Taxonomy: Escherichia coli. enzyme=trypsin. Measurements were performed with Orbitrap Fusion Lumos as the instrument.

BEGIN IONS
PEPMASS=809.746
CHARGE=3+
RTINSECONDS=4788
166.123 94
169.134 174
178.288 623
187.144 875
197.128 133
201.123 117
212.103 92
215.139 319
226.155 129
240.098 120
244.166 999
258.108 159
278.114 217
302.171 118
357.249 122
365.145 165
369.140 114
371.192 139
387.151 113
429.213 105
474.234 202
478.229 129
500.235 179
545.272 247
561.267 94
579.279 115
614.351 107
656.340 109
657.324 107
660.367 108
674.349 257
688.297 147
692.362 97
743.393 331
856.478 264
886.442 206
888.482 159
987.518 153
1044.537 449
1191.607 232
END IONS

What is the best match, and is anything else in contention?
TISYNLPVYNAFGMIEQEIPK (99%)

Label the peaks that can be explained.
187.14: a2 | 197.13: b2-18 | 201.12: int(IS) | 215.14: b2 | 226.16: y2-18 | 240.10: int(EQ-18) | 244.17: y2 | 258.11: int(EQ) | 278.11: int(YN) | 302.17: b3 | 357.25: y3 | 365.15: int(SYN) | 369.14: int(EQE-18) | 371.19: int(IEQ) | 387.15: int(EQE) | 474.23: int(PVYN) | 478.23: int(ISYN) | 500.24: int(IEQE) | 545.27: int(PVYNA) | 561.27: b5-18 | 579.28: b5 | 614.35: y5 | 674.35: b6-18 | 692.36: b6 | 743.39: y6 | 856.48: y7 | 888.48: b8 | 987.52: y8 | 1044.54: y9 | 1191.61: y10

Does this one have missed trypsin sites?
No missed sites.

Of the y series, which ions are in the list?
y2, y3, y5, y6, y7, y8, y9 and y10.

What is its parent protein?
Curved DNA-binding protein (cbpA, Q7AFV7), residues 138 to 158.

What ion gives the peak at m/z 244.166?
The ion y2 gives the peak at m/z 244.166; it corresponds to the last 2 residues (PK), charge 1+.